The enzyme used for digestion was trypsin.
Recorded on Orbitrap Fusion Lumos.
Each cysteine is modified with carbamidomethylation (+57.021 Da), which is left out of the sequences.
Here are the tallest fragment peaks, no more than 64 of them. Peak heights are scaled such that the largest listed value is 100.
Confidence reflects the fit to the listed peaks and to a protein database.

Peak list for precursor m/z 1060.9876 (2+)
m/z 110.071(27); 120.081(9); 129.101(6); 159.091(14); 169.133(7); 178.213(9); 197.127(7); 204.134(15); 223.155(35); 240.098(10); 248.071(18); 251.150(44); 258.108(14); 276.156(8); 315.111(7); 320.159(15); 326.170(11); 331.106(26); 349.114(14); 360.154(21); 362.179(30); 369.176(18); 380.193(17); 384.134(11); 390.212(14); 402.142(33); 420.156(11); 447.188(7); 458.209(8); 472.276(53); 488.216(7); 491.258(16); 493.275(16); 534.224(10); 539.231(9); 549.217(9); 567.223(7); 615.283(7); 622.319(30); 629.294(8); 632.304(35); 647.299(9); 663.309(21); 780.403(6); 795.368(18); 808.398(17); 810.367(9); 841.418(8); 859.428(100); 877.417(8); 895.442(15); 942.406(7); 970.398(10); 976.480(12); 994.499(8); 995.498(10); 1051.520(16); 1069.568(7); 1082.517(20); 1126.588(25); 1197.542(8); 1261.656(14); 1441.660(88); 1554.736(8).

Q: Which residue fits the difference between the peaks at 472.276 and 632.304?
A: The difference is 160.028, which corresponds to cysteine (C) with carbamidomethylation, residue mass 160.031.

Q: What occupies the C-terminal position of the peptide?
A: Lysine [K].

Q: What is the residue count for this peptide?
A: It has 18 residues.

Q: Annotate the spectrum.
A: y2 = 276.156; y4 = 472.276; y5 = 632.304; y6 = 795.368; y8 = 995.498; y9 = 1082.517; y10 = 1197.542; y12 = 1441.660; y13 = 1554.736; b2 = 248.071; b3 = 349.114; b4 = 420.156; b5 = 567.223; y1-H2O = 129.101; y5-NH3 = 615.283; b3-H2O = 331.106; b4-H2O = 402.142; b5-H2O = 549.217; a5 = 539.231; internal TAF = 320.159; internal PVE = 326.170; internal PFD = 360.154; internal PFDS = 447.188; internal PFDSSL = 647.299; immonium F = 120.081

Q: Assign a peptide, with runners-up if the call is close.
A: {"SCTAFLPFDSSLYCPVEK": "99%"}
Probable second peptide in the scan: HLELEWSVGPIPVGDTWGK (2+, m/z 1060.55): y2 = 204.134; b2 = 251.150; b3 = 380.193; y3 = 390.212; y4 = 491.258; b4 = 493.275; b5 = 622.319; y6 = 663.309; b6 = 808.398; y8 = 859.428; b8 = 994.499; b9 = 1051.520; y10 = 1069.568; y11 = 1126.588; b11 = 1261.656